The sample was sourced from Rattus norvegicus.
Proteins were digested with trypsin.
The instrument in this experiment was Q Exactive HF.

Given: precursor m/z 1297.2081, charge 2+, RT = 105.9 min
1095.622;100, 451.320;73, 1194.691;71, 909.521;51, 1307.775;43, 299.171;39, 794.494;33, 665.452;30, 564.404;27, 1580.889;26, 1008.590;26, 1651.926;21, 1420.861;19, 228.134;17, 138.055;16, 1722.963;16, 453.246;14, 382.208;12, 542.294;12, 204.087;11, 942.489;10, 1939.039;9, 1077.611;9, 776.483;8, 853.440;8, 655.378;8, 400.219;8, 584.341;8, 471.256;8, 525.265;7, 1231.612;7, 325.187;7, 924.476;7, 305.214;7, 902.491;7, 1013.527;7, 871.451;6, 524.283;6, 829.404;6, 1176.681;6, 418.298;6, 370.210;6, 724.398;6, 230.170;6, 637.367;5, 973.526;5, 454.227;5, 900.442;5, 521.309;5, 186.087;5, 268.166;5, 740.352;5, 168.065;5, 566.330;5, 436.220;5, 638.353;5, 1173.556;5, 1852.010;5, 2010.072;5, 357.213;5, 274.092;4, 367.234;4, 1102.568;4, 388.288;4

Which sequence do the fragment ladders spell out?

For the precursor at m/z 1297.2081 in charge state 2+, the neutral mass is 2592.402 Da.

y ladder (C-terminus first), start = water + proton (19.018):
y1 451.320: +432.302 = K(+304.21)
y2 564.404: +113.084 = L/I
y3 665.452: +101.048 = T
y4 794.494: +129.042 = E
y5 909.521: +115.027 = D
y6 1008.590: +99.069 = V
y7 1095.622: +87.032 = S
y8 1194.691: +99.069 = V
y9 1307.775: +113.084 = L/I
y10 1420.861: +113.086 = L/I
y11 1580.889: +160.028 = C(+57.02)
y12 1651.926: +71.037 = A
y13 1722.963: +71.037 = A
y14 1852.010: +129.047 = E
y15 1939.039: +87.029 = S
y16 2010.072: +71.033 = A
Between the last y ion and the whole peptide (MH+): 583.34 = a stretch that the mass alone does not identify

The b ladder begins at 1.007 (a proton) and is read from the N-terminus:
b2 228.134: +227.127 = maybe A + R, or L/I + N, or Q + V; order not shown
b3 299.171: +71.037 = A
b 584.341: +285.170 = a stretch that the mass alone does not identify
b 655.378: +71.037 = A
b 871.451: +216.073 = maybe D + T, or E + S; order not shown
b 942.489: +71.038 = A
b 1013.527: +71.038 = A
b 1173.556: +160.029 = C(+57.02)

The steps fix [227.127]A[285.170]ASEAAC(cam)LLVSVDETLK(tmtpro), where a mass stands for residues that they leave open. Mass does not tell L from I, so L stands for either.

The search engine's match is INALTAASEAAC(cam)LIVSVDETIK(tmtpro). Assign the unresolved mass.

IN accounts for the 227.127 gap (calc. 227.127).
LTA accounts for the 285.170 gap (calc. 285.169).
Whole peptide: calculated 2592.401 Da, measured 2592.402.

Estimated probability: 0.98
Annotated peaks: 186.087 (internal-NA), 228.134 (b2), 299.171 (b3), 305.214 (intact tag), 357.213 (internal-ALTA), 400.219 (internal-NALT), 451.320 (y1), 564.404 (y2), 566.330 (b6-H2O), 584.341 (b6), 637.367 (b7-H2O), 638.353 (b7-NH3), 655.378 (b7), 665.452 (y3), 724.398 (b8-H2O), 776.483 (y4-H2O), 794.494 (y4), 853.440 (b9-H2O), 871.451 (b9), 909.521 (y5), 924.476 (b10-H2O), 942.489 (b10), 1008.590 (y6), 1013.527 (b11), 1077.611 (y7-H2O), 1095.622 (y7), 1173.556 (b12), 1176.681 (y8-H2O), 1194.691 (y8), 1307.775 (y9), 1420.861 (y10), 1580.889 (y11), 1651.926 (y12), 1722.963 (y13), 1852.010 (y14), 1939.039 (y15), 2010.072 (y16)